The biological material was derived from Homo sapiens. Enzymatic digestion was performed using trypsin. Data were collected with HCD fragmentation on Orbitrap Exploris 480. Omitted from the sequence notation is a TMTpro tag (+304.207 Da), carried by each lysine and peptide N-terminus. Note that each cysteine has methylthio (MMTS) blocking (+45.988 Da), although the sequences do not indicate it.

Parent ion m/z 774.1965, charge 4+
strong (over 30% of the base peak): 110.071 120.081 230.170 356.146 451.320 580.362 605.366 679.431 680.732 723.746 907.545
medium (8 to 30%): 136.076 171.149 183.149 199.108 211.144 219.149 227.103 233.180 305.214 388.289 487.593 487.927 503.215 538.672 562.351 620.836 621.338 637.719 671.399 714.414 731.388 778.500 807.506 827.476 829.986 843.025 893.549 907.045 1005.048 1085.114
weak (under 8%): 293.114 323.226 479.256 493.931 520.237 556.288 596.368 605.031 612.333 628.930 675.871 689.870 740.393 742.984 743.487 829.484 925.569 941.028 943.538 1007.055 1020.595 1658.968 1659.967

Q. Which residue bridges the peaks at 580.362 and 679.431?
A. Peak-to-peak difference 99.069; matches valine (V), residue mass 99.068.

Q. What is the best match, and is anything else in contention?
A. SKKVEEAEPEEFVVEK
Chance of being right: 99%
Could also be: none in contention

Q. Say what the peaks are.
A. {"120.08": "Imm-F", "199.11": "internal EP-CO", "227.10": "internal EP", "305.21": "cleaved tag", "356.15": "internal EPE", "451.32": "y1", "503.22": "internal PEEF", "538.67": "b6^3", "562.35": "b7^3", "580.36": "y2", "605.37": "b8^3", "628.93": "b3^2", "637.72": "b9^3", "679.43": "y3", "680.73": "b10^3", "723.75": "b11^3", "742.98": "b5^2", "743.49": "b5^2 iso1", "778.50": "y4", "807.51": "b6^2", "843.03": "b7^2", "907.55": "b8^2", "925.57": "y5", "1020.60": "b10^2", "1085.11": "b11^2"}

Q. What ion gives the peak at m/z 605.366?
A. For m/z 605.366, the assignment is b8^3: the first 8 residues (SKKVEEAE), charge 3+.

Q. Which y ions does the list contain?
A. y1, y2, y3, y4 and y5.